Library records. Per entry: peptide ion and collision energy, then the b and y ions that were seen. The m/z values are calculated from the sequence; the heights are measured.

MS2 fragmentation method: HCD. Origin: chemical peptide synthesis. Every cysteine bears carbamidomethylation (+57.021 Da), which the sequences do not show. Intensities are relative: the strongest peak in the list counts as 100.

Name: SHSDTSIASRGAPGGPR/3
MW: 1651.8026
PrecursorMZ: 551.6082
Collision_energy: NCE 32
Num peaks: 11
225.10 34 b2
312.13 3 b3
427.16 1 b4
463.25 1 y10 2+
483.27 2 y5
519.79 3 y11 2+
563.31 3 y12 2+
611.33 2 y7
613.83 15 y13 2+
671.35 19 y14 2+
714.86 100 y15 2+

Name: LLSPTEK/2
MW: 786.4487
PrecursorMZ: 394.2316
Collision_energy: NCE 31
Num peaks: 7
147.11 14 y1
227.18 27 b2
276.16 27 y2
377.20 21 y3
474.26 53 y4
561.29 100 y5
674.37 24 y6

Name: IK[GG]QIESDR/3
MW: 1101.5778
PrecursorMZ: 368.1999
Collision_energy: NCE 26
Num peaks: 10
175.12 41 y1
189.09 6 y3 2+
290.15 12 y2
356.23 16 b2
377.18 100 y3
484.29 54 b3
506.22 81 y4
597.37 10 b4
619.30 21 y5
747.36 11 y6

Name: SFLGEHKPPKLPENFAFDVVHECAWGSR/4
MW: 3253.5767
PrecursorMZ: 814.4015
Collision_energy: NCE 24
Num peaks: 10
235.11 33 b2
501.71 67 y8 2+
617.85 100 b11 2+
674.30 100 y17 3+
797.41 33 b21 3+
799.41 100 b7
819.40 100 y21 3+
865.36 33 y7
1002.42 33 y8
1010.95 100 y17 2+

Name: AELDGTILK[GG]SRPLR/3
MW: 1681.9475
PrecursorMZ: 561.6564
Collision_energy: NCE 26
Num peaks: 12
201.09 30 b2
314.17 3 b3
429.20 2 b4
435.77 3 y6 2+
492.31 7 y7 2+
548.85 9 y8 2+
599.37 6 y9 2+
627.89 40 y10 2+
628.39 22 y5
685.40 74 y11 2+
741.94 100 y12 2+
806.46 6 y13 2+

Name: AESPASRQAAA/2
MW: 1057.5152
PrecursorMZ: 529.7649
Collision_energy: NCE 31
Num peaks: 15
161.09 12 y2
201.09 68 b2
288.12 19 b3
350.17 3 b7 2+
386.21 87 y8 2+
429.73 12 y9 2+
449.72 7 b9 2+
516.29 3 y5
603.32 35 y6
674.36 40 y7
699.34 4 b7
771.41 100 y8
827.40 5 b8
858.44 81 y9
898.44 10 b9

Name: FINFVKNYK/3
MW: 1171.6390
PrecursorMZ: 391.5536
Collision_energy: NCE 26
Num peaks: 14
147.11 10 y1
261.16 9 b2
310.18 6 y2
326.19 2 y5 2+
375.20 15 b3
399.73 25 y6 2+
424.22 21 y3
456.75 100 y7 2+
513.29 94 y8 2+
522.27 4 b4
552.31 29 y4
651.38 43 y5
798.45 33 y6
912.49 15 y7

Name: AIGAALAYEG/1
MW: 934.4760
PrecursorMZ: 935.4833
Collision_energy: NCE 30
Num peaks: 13
185.13 12 b2
205.08 3 y2
242.15 15 b3
313.19 41 b4
368.15 9 y3
384.22 100 b5
439.18 2 y4
497.31 29 b6
552.27 3 y5
568.35 19 b7
623.30 1 y6
731.41 3 b8
860.45 2 b9

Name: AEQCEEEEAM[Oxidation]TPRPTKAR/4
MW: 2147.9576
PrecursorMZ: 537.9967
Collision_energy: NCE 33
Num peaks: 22
175.12 15 y1
201.09 25 b2
246.16 2 y2
329.15 19 b3
364.73 2 y6 2+
382.21 4 y10 3+
413.26 43 y7 2+
463.78 44 y8 2+
489.18 16 b4
537.30 68 y9 2+
572.35 10 y5
572.82 95 y10 2+
607.61 2 y15 3+
618.22 15 b5
637.34 100 y11 2+
701.86 68 y12 2+
747.26 9 b6
766.38 18 y13 2+
830.90 7 y14 2+
876.30 5 b7
910.92 2 y15 2+
1005.35 2 b8

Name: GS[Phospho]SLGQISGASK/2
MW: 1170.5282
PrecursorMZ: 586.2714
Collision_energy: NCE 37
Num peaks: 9
147.11 30 y1
234.14 33 y2
305.18 11 y3
362.20 32 y4
449.24 68 y5
562.32 40 y6
690.38 9 y7
747.40 100 y8
860.48 19 y9

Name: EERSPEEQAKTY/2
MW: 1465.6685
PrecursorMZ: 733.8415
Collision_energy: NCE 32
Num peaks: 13
182.08 11 y1
283.13 20 y2
411.22 24 y3
415.19 9 b3
493.21 12 b8 2+
502.23 8 b4
592.78 7 b10 2+
643.30 73 b11 2+
728.32 18 b6
857.36 46 b7
985.42 45 b8
1056.46 100 b9
1184.55 33 b10

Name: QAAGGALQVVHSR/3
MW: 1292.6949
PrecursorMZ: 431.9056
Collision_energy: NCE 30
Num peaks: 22
175.12 16 y1
200.10 18 b2
249.64 9 y4 2+
262.15 25 y2
271.14 5 b3
299.18 13 y5 2+
363.21 14 y6 2+
399.21 69 y3
419.75 25 y7 2+
455.27 12 y8 2+
456.22 6 b6
483.78 19 y9 2+
498.28 97 y4
512.29 41 y10 2+
547.81 14 y11 2+
569.30 3 b7
583.33 2 y12 2+
597.35 100 y5
725.41 78 y6
838.49 14 y7
909.53 2 y8
1023.57 2 y10